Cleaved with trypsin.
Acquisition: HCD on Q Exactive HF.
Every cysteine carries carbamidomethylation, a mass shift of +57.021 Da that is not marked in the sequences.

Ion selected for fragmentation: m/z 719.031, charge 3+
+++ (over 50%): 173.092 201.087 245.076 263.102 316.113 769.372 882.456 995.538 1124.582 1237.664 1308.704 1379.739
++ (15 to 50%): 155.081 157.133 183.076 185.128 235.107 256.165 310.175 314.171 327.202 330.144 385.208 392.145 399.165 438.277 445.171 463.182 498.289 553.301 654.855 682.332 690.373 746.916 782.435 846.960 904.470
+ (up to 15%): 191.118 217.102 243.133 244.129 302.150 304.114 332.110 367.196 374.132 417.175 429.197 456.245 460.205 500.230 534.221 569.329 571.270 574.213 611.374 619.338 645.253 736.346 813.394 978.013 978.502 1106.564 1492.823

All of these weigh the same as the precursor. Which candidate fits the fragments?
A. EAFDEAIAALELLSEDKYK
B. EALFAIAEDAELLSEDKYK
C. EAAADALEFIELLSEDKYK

EAFDEAIAALELLSEDKYK (A). Match counts for b and y ions: 19 for A, 11 for B and 12 for C.

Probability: 99%
Annotated peaks:
int. AI-28: 157.133
a2: 173.092
b2-18: 183.076
int. AI: 185.128
b2: 201.087
int. FD-28: 235.107
int. LE: 243.133
int. DK: 244.129
int. DE: 245.076
int. AIA: 256.165
int. FD: 263.102
y2: 310.175
int. EAI: 314.171
int. DEA: 316.113
int. AIAA: 327.202
b3-18: 330.144
int. SED: 332.110
int. FDE-18: 374.132
int. EAIA: 385.208
int. FDE: 392.145
int. DEAI: 429.197
b4-18: 445.171
int. SEDK: 460.205
b4: 463.182
y4: 553.301
b5-18: 574.213
y10^2+: 619.338
b6-18: 645.253
y11^2+: 654.855
y12^2+: 690.373
y13^2+: 746.916
y6: 769.372
y14^2+: 782.435
y15^2+: 846.960
y7: 882.456
y16^2+: 904.470
y8: 995.538
y9-18: 1106.564
y9: 1124.582
y10: 1237.664
y11: 1308.704
y12: 1379.739
y13: 1492.823